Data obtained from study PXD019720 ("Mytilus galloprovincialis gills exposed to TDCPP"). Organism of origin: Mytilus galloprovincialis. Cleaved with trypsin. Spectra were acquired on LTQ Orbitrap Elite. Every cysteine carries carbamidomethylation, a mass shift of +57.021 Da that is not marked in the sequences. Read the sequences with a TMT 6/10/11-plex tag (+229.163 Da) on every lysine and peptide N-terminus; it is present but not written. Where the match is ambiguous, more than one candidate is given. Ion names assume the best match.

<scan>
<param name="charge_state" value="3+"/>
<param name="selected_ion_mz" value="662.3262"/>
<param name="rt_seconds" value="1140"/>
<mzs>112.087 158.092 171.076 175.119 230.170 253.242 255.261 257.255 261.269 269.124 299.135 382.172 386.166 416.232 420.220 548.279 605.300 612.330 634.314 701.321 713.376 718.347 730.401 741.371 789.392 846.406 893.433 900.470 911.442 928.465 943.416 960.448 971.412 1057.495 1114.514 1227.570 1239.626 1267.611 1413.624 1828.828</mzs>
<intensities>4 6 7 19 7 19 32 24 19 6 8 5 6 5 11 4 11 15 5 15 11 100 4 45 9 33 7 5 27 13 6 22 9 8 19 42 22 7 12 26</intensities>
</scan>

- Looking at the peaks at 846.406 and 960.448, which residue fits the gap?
  The difference is 114.042, which corresponds to asparagine (N), residue mass 114.043.

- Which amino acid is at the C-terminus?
  Arginine, R.

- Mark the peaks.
  imm. R-NH3	112.09
y1-NH3	158.09
int. P[Oxidation]G	171.08
y1	175.12
intact tag	230.17
int. GPN	269.12
int. P[Oxidation]GQ	299.14
int. P[Oxidation]GPN	382.17
int. P[Oxidation]GQS	386.17
b2	416.23
y4	420.22
y5	548.28
y6	605.30
b4-NH3	612.33
b11 2+	634.31
y7-NH3	701.32
y7	718.35
b5-NH3	741.37
y8	789.39
y9	846.41
a7	900.47
b7-NH3	911.44
b7	928.47
y10-NH3	943.42
y10	960.45
y11	1057.50
y12	1114.51
y13	1227.57
a11	1239.63
b11	1267.61
y15	1413.62

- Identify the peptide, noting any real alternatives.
  GERGEP[Oxidation]GPNGAP[Oxidation]GQSGTR - 90%

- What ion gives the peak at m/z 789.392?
  m/z 789.392, ion y8, the last 8 residues (APGQSGTR), charge 1+.

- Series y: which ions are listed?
  y1, y4, y5, y6, y7, y8, y9, y10, y11, y12, y13 and y15.